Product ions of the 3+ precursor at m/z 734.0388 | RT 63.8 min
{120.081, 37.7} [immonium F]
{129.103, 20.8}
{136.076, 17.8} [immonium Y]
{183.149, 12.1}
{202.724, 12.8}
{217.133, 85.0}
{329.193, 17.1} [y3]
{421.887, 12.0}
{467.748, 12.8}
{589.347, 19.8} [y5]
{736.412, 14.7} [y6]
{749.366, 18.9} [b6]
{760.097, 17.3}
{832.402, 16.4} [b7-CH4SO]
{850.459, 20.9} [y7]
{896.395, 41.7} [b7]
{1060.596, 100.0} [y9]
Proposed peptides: {"KWYAEAM[+15.9949]PFPLNFFLPGR": 0.90}
Molecular formula: C108H150N24O24S
Monoisotopic mass: 2199.0976 Da
Intensity explained: 64%
Bond coverage: 7 of 17
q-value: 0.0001
Species: Homo sapiens
Measured neutral mass: 2199.095 Da
Residues the ladder does not order: K1-A6, P8-F9, P10-L11, F14-L15, P16-R18

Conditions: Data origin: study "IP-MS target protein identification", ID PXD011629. Proteolysis was carried out with trypsin. The fragmentation method was HCD.